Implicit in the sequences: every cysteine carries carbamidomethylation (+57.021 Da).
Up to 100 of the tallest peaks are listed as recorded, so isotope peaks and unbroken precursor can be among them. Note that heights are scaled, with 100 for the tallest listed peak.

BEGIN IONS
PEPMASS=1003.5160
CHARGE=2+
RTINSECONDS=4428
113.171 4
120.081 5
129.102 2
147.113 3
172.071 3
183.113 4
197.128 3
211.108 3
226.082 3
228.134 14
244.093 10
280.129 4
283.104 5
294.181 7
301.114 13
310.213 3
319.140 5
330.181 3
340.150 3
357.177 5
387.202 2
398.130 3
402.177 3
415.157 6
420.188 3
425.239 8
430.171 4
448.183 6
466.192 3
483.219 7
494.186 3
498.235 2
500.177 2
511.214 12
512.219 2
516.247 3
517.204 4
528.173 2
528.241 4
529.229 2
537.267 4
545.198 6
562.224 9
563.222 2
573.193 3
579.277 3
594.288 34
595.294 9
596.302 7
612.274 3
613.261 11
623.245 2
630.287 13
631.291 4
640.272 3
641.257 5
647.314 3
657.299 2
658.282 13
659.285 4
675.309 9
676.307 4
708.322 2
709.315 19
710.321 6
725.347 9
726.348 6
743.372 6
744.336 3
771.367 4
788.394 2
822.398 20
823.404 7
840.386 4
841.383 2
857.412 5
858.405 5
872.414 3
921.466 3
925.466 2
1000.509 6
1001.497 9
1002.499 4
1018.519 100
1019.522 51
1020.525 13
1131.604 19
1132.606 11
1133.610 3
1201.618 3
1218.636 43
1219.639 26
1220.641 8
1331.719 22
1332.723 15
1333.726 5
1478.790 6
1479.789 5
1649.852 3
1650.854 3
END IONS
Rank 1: INEGNFLSLPVLDGNEFK (very high)
Molecular formula: C91H140N22O29
Calculated monoisotopic mass: 2005.0157 Da
Precursor mass error: +0.9 ppm
Bonds covered: 14 of 17
Explained peaks: 147.11 = y1+, 294.18 = y2+, 537.27 = y4+, 594.29 = y5+, 709.32 = y6+, 822.40 = y7+, 921.47 = y8+, 1018.52 = y9+, 1131.60 = y10+, 1218.64 = y11+, 1331.72 = y12+, 1478.79 = y13+, 1649.85 = y15+, 228.13 = b2+, 357.18 = b3+, 528.24 = b5+, 675.31 = b6+, 788.39 = b7+, 129.10 = y1-H2O+, 1000.51 = y9-H2O+, 1001.50 = y9-NH3+, 1201.62 = y11-NH3+, 211.11 = b2-NH3+, 340.15 = b3-NH3+, 511.21 = b5-NH3+, 657.30 = b6-H2O+, 658.28 = b6-NH3+, 771.37 = b7-NH3+, 857.41 = b8-H2O+, 858.41 = b8-NH3+, 647.31 = a6+, 172.07 = internal GN, 197.13 = internal PV, 226.08 = internal NE-H2O, 244.09 = internal NE, 283.10 = internal NEG-H2O, 301.11 = internal NEG, 310.21 = internal LPV, 319.14 = internal GNF, 415.16 = internal NEGN, 425.24 = internal PVLD, 448.18 = internal EGNF, 596.30 = internal PVLDGN, 120.08 = F immonium, 512.22 = b5-NH3+ isotope, 595.29 = y5+ isotope, 659.29 = b6-NH3+ isotope, 676.31 = b6+ isotope, 710.32 = y6+ isotope, 823.40 = y7+ isotope, 1002.50 = y9-NH3+ isotope, 1019.52 = y9+ isotope, 1020.53 = y9+ 2nd isotope, 1132.61 = y10+ isotope, 1133.61 = y10+ 2nd isotope, 1219.64 = y11+ isotope, 1220.64 = y11+ 2nd isotope, 1332.72 = y12+ isotope, 1333.73 = y12+ 2nd isotope, 1479.79 = y13+ isotope, 1650.85 = y15+ isotope

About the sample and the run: The proteins were cleaved with trypsin. Precursors were fragmented using HCD; instrument: Orbitrap Exploris 480.